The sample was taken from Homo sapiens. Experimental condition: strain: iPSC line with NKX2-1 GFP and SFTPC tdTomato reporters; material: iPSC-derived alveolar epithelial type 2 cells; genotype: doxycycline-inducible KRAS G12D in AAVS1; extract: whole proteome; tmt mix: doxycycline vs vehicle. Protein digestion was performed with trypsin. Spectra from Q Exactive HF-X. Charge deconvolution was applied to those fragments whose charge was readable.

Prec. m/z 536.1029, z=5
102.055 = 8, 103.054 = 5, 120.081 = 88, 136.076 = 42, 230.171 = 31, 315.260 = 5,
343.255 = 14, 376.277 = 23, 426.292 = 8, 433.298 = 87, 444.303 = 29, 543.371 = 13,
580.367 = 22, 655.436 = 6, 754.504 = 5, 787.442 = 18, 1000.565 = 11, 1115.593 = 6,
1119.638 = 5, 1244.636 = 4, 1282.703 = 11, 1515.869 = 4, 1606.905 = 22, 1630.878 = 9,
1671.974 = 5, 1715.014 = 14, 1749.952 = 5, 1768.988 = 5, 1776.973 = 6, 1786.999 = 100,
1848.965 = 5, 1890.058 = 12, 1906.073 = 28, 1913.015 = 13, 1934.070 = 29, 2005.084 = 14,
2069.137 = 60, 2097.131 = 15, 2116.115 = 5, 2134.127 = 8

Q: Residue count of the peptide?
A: Residues: 16.

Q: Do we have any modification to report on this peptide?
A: Modified: yes (a TMT 6/10/11-plex tag on the N-terminus, a TMT 6/10/11-plex tag on K8 and a TMT 6/10/11-plex tag on K16).

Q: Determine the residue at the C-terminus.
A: Lysine, symbol K.

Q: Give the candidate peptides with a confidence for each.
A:
#1 [TMT6plex]-LTVEDLEK[TMT6plex]ERDFYFGK[TMT6plex] (prob. 99%)

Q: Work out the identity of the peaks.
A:
y1 376.277
y2 433.298
y3 580.367
y10 1776.973
y11 1890.058
y12 2005.084
y13 2134.127
b1 343.255
b2 444.303
b3 543.371
b5 787.442
b9 1515.869
b10 1671.974
b11 1786.999
b12 1934.070
b13 2097.131
y13-18 2116.115
b2-18 426.292
b11-18 1768.988
a1 315.260
a12 1906.073
a13 2069.137
E immonium 102.055
F immonium 120.081
Y immonium 136.076
tag ion 230.171

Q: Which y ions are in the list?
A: y1, y2, y3, y10, y11, y12 and y13.

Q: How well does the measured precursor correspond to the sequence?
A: The mass error is +0.1 ppm, as the calculated m/z is 536.1029.

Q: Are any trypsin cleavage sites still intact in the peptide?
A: The enzyme failed to cut after K8 and R10, giving a count of 2.